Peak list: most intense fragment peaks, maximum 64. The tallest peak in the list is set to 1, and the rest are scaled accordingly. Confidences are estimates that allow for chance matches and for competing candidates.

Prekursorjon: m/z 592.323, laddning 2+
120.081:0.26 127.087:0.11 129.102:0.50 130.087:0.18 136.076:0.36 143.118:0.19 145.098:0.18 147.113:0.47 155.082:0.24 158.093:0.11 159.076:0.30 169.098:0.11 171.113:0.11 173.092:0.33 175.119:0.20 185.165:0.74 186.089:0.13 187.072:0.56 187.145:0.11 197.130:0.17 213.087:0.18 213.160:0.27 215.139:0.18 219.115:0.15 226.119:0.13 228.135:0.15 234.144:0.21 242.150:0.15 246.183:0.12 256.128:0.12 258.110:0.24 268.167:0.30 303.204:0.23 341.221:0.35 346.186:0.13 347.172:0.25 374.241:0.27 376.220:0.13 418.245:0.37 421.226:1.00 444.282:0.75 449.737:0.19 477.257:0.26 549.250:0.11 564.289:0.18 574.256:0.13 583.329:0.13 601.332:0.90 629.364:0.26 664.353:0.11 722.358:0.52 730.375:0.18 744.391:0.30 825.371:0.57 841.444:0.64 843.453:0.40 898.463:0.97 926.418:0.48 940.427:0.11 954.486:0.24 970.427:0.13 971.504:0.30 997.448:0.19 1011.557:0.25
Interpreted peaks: 147.113 y1 +K | 234.144 y2 +S | 444.282 y4 +PL | 629.364 y6 +GQ | 744.391 y7 +D | 841.444 y8 +P | 421.226 y8^2 | 898.463 y9 +G | 449.737 y9^2 | 1011.557 y10 +L | 173.092 b2 +TA | 129.102 y1-H2O | 130.087 y1-NH3 | 155.082 b2-H2O | 268.167 b3-H2O | 145.098 a2 | 242.150 internal ALG
First choice: TALGPDGQPLSK
Certainty: very strong
Modified residues: none | Calculated mass: 1182.6245 Da | Bond coverage: 8 of 11

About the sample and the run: Digest: trypsin. Note that the instrument was Orbitrap Fusion Lumos.